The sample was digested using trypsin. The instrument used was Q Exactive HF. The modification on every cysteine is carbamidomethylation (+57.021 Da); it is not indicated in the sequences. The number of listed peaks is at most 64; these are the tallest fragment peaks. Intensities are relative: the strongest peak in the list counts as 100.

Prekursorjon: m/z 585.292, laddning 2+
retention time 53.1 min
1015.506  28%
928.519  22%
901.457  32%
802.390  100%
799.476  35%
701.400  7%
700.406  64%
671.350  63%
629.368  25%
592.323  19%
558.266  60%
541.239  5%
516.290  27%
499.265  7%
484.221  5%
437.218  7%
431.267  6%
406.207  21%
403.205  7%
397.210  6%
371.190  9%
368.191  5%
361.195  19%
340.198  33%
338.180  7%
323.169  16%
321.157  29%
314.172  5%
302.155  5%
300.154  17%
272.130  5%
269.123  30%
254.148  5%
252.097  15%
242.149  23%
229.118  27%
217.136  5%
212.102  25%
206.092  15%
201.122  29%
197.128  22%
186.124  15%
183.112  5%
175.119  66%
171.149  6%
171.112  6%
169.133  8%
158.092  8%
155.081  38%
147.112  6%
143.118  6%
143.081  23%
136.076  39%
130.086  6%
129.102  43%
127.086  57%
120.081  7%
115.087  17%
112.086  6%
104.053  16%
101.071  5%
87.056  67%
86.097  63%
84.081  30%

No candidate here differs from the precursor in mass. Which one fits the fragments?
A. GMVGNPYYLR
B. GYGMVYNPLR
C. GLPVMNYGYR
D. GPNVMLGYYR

Option D.

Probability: 99%
Fragment ions: 86.097 Imm-L/I, 87.056 Imm-N, 104.053 Imm-M, 112.086 Imm-R-NH3, 127.086 a2, 136.076 Imm-Y, 143.118 LG-CO internal, 155.081 b2, 158.092 y1-NH3, 171.112 LG internal, 175.119 y1, 212.102 PN internal, 252.097 b3-NH3, 269.123 b3, 302.155 MLG internal, 321.157 y2-NH3, 338.180 y2, 340.198 a4, 368.191 b4, 484.221 y3-NH3, 541.239 y4-NH3, 558.266 y4, 671.350 y5, 802.390 y6, 901.457 y7, 1015.506 y8